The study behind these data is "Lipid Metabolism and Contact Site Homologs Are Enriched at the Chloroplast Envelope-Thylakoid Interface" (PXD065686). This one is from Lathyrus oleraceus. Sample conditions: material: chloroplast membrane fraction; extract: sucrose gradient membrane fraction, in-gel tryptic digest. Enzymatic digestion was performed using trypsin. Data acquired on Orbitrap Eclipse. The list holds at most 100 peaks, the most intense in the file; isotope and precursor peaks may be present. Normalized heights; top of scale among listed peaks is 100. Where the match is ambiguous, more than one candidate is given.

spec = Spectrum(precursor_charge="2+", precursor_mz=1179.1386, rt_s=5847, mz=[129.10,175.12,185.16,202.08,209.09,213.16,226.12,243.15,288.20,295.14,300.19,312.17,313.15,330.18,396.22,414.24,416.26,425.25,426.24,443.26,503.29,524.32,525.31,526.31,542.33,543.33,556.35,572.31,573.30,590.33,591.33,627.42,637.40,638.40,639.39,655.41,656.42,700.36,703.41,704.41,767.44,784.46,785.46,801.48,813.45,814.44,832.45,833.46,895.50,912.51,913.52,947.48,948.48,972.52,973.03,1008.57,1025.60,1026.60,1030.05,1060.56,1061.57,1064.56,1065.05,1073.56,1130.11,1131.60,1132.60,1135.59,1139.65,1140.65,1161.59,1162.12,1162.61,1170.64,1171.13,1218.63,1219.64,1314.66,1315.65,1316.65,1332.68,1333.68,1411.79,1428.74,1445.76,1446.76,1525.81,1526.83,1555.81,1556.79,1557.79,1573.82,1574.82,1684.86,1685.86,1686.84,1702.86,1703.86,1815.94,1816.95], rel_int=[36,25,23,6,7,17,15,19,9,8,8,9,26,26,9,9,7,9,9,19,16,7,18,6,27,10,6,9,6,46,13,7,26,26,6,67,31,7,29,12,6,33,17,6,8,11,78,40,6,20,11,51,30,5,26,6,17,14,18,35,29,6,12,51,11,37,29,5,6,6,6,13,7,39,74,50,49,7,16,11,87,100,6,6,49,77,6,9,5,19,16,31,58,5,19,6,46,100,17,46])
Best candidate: VLSNKIEQLNSAIDEISSQLR (99%)
Calculated mass: 2356.2598 Da
Precursor error: +1.2 ppm
Measured neutral mass: 2356.263 Da
Order taken from the database: V1-L2
Fragment annotation: 175.12 (y1); 288.20 (y2); 416.26 (y3); 503.29 (y4); 590.33 (y5); 703.41 (y6); 832.45 (y7); 947.48 (y8); 1060.56 (y9); 1131.60 (y10); 1218.63 (y11); 1332.68 (y12); 1445.76 (y13); 1573.82 (y14); 1702.86 (y15); 1815.94 (y16); 972.52 (y17++); 213.16 (b2); 300.19 (b3); 414.24 (b4); 542.33 (b5); 655.41 (b6); 784.46 (b7); 912.51 (b8); 1025.60 (b9); 1139.65 (b10); 1525.81 (b14); 573.30 (y5-NH3); 814.44 (y7-H2O); 1314.66 (y12-H2O); 1315.65 (y12-NH3); 1428.74 (y13-NH3); 1555.81 (y14-H2O); 1556.79 (y14-NH3); 1684.86 (y15-H2O); 1064.56 (y19-NH3++); 396.22 (b4-H2O); 524.32 (b5-H2O); 525.31 (b5-NH3); 637.40 (b6-H2O); 767.44 (b7-NH3); 1008.57 (b9-NH3); 185.16 (a2); 627.42 (a6); 202.08 (SN internal); 243.15 (NK internal); 312.17 (SNK-H2O internal); 330.18 (SNK internal); 443.26 (LSNK internal); 526.31 (b5-NH3 isotope); 543.33 (b5 isotope); 591.33 (y5 isotope); 656.42 (b6 isotope); 704.41 (y6 isotope); 785.46 (b7 isotope); 833.46 (y7 isotope); 913.52 (b8 isotope); 948.48 (y8 isotope); 1026.60 (b9 isotope); 1061.57 (y9 isotope); 1132.60 (y10 isotope); 1140.65 (b10 isotope); 1219.64 (y11 isotope); 1316.65 (y12-NH3 isotope); 1333.68 (y12 isotope); 1446.76 (y13 isotope); 1557.79 (y14-NH3 isotope); 1574.82 (y14 isotope)